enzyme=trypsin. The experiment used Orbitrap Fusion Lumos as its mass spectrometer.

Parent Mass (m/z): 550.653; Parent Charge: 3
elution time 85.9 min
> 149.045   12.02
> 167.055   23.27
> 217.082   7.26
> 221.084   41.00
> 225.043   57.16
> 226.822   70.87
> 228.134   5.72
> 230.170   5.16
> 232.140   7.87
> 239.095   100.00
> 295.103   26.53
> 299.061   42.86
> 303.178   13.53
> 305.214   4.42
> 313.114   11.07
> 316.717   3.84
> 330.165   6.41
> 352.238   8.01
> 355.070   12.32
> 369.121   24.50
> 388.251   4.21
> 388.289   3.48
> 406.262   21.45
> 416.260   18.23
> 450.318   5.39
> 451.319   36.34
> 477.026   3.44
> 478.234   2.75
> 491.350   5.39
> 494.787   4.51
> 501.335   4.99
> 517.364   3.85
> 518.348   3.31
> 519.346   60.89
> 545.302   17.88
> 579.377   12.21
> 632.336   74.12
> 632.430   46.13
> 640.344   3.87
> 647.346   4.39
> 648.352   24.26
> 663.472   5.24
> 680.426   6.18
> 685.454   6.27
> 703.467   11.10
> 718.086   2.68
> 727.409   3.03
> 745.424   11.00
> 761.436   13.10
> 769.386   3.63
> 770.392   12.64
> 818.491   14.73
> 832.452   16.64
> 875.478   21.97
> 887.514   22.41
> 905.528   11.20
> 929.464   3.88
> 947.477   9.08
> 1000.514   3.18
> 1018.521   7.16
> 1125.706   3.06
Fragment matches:
m/z 232.140: y_2+
m/z 303.178: y_3+
m/z 416.260: y_4+
m/z 545.302: y_5+
m/z 632.336: y_6+
m/z 745.424: y_7+
m/z 832.452: y_8+
m/z 947.477: y_9+
m/z 1018.521: y_10+
m/z 406.262: b_1+
m/z 519.346: b_2+
m/z 632.430: b_3+
m/z 703.467: b_4+
m/z 818.491: b_5+
m/z 905.528: b_6+
m/z 727.409: y_7-H2O+
m/z 929.464: y_9-H2O+
m/z 1000.514: y_10-H2O+
m/z 501.335: b_2-H2O+
m/z 685.454: b_4-H2O+
m/z 887.514: b_6-H2O+
m/z 491.350: a_2+
m/z 330.165: int LSE
m/z 305.214: cleaved tag
First choice: [TMTpro]-TLLADSLSELAGR
Confidence: 0.99
Mods: a TMTpro tag on the N-terminus | Molecular formula: C65[13C]7H125N17[15N]2O24 | Calculated mass: 1648.9320 Da | Matched intensity: 39% | Residues whose order the peaks leave open: G12-R13
Apparently also in the isolation window: [TMTpro]-DEVLNLLVK[TMTpro], 3+, precursor 551.01. Ions: y_1+ 451.319, b_3+ 648.352, y_3+ 663.472, b_4+ 761.436, b_5+ 875.478